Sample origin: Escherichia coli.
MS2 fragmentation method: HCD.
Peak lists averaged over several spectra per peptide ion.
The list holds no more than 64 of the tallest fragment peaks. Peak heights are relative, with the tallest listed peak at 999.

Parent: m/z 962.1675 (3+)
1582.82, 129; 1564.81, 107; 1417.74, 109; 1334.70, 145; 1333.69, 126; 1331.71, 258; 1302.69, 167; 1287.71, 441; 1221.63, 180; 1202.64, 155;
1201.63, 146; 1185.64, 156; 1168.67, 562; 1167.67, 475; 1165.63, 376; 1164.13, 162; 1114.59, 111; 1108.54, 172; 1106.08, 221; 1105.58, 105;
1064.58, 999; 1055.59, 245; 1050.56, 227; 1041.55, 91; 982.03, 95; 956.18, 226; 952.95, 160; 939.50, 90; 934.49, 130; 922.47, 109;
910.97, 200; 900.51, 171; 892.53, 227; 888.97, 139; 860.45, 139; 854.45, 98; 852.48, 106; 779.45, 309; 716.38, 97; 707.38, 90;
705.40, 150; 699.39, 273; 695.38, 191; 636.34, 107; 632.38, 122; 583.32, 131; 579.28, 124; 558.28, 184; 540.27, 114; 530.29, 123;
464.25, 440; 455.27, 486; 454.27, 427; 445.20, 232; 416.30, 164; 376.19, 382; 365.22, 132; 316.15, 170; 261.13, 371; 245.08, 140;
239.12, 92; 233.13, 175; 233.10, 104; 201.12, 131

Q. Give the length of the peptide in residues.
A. Its length is 25 residues.

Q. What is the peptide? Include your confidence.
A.
  SLDELVQHADILTFHTPLFKDGPYK	secure

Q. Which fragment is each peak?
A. {"y4": 464.25, "y5": 579.28, "y6": 707.38, "y7": 854.45, "y9": 1064.58, "y10": 1165.63, "y10++": 583.32, "y11": 1302.69, "y17++": 982.03, "y18++": 1050.56, "y19++": 1114.59, "y20++": 1164.13, "b2": 201.12, "b3": 316.15, "b4": 445.20, "b5": 558.28, "b8": 922.47, "b10": 1108.54, "b11": 1221.63, "b12": 1334.70, "b14": 1582.82, "b15++": 860.45, "b16++": 910.97, "y12-H2O++": 716.38, "y18-H2O++": 1041.55, "y19-H2O++": 1105.58, "y19-NH3++": 1106.08, "y23-H2O++": 1333.69, "b5-H2O": 540.27, "b13-H2O": 1417.74, "b14-H2O": 1564.81, "a5": 530.29, "p-H2O+++": 956.18, "internal PY-CO": 233.13, "internal HT": 239.12, "internal DE": 245.08, "internal PY": 261.13}